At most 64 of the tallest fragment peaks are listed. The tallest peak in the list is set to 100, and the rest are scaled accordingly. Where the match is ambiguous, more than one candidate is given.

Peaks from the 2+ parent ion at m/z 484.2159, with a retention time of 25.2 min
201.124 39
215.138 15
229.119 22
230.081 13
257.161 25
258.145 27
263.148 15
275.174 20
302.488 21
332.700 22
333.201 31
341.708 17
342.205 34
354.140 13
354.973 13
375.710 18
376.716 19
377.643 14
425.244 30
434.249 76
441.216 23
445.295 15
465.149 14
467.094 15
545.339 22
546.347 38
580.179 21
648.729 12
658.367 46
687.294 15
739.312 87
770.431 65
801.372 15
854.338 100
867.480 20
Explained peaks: 275.174 [y(2) +QK] | 739.312 [y(5) +C[+119.0041]EL] | 854.338 [y(6) +D] | 229.119 [b(2) +LD] | 580.179 [b(4) +C[+119.0041]E] | 257.161 [y(2)-H2O] | 258.145 [y(2)-NH3] | 201.124 [a(2)] | 465.149 [int. C[+119.0041]EL] | 467.094 [int. DC[+119.0041]E]
Assignment: LDC[+119.0041]ELQK
How sure: 90%
Modifications: cysteinylation on C3
Theoretical neutral mass: 966.4151 Da
Explained intensity: 37%
Stretches of unproven order: C3-E4, Q6-K7

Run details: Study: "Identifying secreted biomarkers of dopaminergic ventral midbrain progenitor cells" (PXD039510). This one is from Homo sapiens. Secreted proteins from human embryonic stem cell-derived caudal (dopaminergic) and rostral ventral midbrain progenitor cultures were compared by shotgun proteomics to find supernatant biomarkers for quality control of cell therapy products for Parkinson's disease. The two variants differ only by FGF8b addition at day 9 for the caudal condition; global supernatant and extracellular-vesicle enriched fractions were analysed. Recorded for this sample: method: label-free LC-MS/MS, Q Exactive HF-X. Protein digestion was performed with trypsin. The peptide ions were fragmented by HCD.